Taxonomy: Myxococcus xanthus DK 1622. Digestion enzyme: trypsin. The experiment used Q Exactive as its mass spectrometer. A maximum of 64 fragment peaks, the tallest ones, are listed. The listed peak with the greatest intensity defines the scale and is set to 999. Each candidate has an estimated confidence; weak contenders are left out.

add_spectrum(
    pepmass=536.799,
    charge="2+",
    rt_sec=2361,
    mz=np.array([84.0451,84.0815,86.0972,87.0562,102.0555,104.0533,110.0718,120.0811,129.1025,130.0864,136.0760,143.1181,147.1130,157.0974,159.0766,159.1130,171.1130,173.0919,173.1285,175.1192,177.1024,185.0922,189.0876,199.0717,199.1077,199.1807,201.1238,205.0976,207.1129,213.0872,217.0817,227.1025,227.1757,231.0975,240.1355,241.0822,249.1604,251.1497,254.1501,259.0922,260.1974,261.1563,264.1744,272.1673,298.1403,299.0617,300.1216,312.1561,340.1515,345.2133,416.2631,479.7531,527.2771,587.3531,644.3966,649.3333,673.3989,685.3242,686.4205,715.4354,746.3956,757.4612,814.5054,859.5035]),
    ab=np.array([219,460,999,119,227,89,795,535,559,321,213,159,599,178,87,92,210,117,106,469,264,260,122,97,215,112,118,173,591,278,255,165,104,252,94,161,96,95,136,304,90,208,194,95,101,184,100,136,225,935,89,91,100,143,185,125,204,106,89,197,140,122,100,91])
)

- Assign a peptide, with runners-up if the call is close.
  1) EEVASLVPTK (prob. 0.99)

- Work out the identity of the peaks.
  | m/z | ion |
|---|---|
| 86.0972 | L/I immonium |
| 345.2133 | y3 |
| 147.1130 | y1 |
| 129.1025 | y1-H2O |
| 84.0815 | K-NH3 immonium |
| 130.0864 | y1-NH3 |
| 259.0922 | b2 |
| 231.0975 | a2 |
| 102.0555 | a1 |
| 340.1515 | b3-H2O |
| 84.0451 | E-H2O immonium |
| 715.4354 | y7 |
| 644.3966 | y6 |
| 241.0822 | b2-H2O |
| 814.5054 | y8 |

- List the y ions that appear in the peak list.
  y1, y3, y6, y7 and y8.

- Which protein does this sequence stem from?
  Cell division protein FtsZ (ftsZ, Q1D0T7), residues 347 to 356.